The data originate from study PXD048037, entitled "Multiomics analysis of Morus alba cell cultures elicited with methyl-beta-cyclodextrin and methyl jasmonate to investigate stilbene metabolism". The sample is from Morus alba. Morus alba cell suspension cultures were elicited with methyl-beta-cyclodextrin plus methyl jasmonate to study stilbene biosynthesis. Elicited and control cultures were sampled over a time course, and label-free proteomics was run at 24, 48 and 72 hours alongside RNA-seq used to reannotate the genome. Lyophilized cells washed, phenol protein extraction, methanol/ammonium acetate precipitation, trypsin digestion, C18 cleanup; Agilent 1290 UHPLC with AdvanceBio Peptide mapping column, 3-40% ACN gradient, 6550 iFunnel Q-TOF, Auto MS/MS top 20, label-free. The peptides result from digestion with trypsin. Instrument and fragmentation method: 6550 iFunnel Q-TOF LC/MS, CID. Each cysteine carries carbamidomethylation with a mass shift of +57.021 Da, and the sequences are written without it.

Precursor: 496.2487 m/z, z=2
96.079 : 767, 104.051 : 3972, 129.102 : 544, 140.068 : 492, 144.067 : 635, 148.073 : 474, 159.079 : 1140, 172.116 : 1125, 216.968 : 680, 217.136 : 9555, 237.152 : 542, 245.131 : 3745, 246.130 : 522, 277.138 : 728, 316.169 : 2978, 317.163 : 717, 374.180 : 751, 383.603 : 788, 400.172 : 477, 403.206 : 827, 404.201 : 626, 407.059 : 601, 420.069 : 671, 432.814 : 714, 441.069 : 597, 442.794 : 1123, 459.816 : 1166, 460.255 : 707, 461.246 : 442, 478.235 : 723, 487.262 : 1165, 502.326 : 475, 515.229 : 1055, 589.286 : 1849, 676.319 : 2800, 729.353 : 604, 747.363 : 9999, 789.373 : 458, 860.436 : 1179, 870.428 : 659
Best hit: MIASEDIGR
Probability: 99%
PTMs: none
Calculated monoisotopic mass: 990.4804 Da
Intensity explained: 66%
Bond coverage: 5 of 8
Order not shown by the fragments: D6-R9
Fragment matches:
mz,ion
104.051,immonium M
217.136,a2
245.131,b2
316.169,b3
374.180,y7++
403.206,b4
460.255,y4
589.286,y5
676.319,y6
729.353,y7-H2O
747.363,y7
860.436,y8